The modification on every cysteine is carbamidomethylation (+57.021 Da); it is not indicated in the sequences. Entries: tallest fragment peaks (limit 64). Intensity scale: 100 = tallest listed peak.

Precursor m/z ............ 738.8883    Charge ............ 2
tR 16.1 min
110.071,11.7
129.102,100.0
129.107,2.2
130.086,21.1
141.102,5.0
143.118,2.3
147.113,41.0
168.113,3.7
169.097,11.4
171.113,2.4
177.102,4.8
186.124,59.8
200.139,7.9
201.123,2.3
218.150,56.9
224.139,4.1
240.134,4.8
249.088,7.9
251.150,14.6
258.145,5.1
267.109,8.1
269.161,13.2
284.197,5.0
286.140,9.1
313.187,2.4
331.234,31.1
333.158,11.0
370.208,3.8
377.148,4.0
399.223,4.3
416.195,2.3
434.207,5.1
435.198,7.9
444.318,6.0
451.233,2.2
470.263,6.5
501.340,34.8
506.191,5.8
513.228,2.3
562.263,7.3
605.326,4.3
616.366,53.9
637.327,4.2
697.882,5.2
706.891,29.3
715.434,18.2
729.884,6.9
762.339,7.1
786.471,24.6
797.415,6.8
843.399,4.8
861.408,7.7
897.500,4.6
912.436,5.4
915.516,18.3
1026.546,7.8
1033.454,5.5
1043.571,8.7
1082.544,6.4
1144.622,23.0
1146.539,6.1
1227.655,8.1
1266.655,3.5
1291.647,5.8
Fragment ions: 129.102 y_1-H2O, 186.124 b_2, 218.150 y_2, 616.366 y_6, 147.113 y_1, 501.340 y_5, 331.234 y_3, 706.891 precursor-CH4SO++, 786.471 y_8, 1144.622 y_11, 130.086 y_1-NH3, 915.516 y_9, 715.434 y_7, 269.161 b_3-CH4SO, 169.097 b_2-NH3, 333.158 b_3, 286.140 AVD internal, 1043.571 y_10, 1227.655 y_12-CH4SO, 249.088 M(ox)T internal, 200.139 y_2-H2O, 1026.546 y_10-NH3, 861.408 b_8, 562.263 b_5, 762.339 b_7, 729.884 precursor-H2O++, 797.415 b_8-CH4SO, 1082.544 b_11-CH4SO, 1146.539 b_11, 444.318 y_4, 1291.647 y_12, 506.191 M(ox)TQE internal, 1033.454 b_10, 912.436 b_9-CH4SO, 434.207 b_4, 284.197 GIL internal, 843.399 b_8-H2O, 897.500 y_9-H2O, 399.223 DGIL internal, 637.327 y_12-H2O++, 377.148 M(ox)TQ internal, 370.208 b_4-CH4SO, 168.113 b_2-H2O, 171.113 AV internal, 416.195 b_4-H2O, 143.118 AV-CO internal, 201.123 y_2-NH3
Candidate sequences:
- GKM(ox)TQEAVDGILAK 0.99
Modifications: oxidation on M3 | Formula: C62H109N17O22S | Calculated monoisotopic mass: 1475.7654 Da | Precursor mass error: -2.3 ppm | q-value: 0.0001

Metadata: In terms of species, the sample is from Roseburia intestinalis L1-82. Sample details: strain: L1-82; genome: PRJNA30005; medium: YCFA with 0.5% glucose; time: mid-exponential phase. Proteolytic enzyme: trypsin. The fragmentation method was HCD, and the measurements were made on Q Exactive.